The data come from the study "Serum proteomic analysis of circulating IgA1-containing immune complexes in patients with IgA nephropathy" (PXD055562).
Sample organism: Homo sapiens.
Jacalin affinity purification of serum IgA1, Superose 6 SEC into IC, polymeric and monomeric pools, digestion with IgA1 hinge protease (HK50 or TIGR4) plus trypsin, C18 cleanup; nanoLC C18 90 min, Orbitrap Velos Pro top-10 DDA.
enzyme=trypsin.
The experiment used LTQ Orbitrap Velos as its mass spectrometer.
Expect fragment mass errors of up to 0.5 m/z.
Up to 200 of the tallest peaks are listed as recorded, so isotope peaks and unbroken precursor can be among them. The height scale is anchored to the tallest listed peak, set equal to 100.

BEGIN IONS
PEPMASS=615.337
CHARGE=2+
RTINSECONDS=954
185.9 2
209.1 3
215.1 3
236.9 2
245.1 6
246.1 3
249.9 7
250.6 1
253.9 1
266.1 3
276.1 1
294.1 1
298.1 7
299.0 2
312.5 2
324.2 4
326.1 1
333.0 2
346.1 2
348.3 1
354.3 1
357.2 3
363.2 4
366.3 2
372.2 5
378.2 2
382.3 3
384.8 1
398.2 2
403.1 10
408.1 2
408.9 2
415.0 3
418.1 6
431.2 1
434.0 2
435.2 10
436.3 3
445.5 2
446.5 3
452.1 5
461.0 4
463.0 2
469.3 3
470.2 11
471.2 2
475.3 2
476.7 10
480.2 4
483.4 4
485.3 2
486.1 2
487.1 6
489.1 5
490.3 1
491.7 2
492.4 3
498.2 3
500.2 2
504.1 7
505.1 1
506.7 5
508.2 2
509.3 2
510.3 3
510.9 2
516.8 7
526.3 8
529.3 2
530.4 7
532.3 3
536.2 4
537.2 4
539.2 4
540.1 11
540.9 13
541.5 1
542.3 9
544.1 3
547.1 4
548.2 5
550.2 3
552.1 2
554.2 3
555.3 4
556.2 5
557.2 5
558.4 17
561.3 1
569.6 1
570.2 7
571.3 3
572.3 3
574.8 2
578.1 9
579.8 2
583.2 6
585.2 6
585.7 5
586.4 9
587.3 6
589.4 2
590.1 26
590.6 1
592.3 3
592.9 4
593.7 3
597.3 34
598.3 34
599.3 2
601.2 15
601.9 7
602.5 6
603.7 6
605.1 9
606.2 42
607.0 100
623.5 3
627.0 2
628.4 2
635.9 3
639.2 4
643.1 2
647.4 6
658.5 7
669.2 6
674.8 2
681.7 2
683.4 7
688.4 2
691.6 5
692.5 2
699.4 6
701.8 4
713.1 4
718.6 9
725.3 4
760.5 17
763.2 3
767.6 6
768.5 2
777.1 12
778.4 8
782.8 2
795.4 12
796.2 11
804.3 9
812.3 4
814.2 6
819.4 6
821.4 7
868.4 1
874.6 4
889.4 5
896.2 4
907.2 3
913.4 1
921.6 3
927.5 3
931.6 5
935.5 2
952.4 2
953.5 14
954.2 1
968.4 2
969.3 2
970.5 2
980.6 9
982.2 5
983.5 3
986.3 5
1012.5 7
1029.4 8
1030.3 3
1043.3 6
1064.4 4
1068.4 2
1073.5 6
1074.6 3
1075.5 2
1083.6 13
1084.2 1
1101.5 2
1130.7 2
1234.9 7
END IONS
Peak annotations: 378.2 = y3 +QCK, 435.2 = y4 +G, 647.4 = y6 +VI, 760.5 = y7 +I, 470.2 = b4, 795.4 = b7 +IVI, 980.6 = b9 +GQ, 1083.6 = b10 +C, 542.3 = b10²⁺, 778.4 = b7-NH3, 606.2 = prec-H2O²⁺, 436.3 = y4 isotope, 471.2 = b4 isotope
Best match: RPSEIVIGQCK
Chance of being right: 0.99
Theoretical neutral mass: 1228.6598 Da | Bonds covered: 6 of 10 | Order not fixed by the main ion series: R1-E4, V6-I7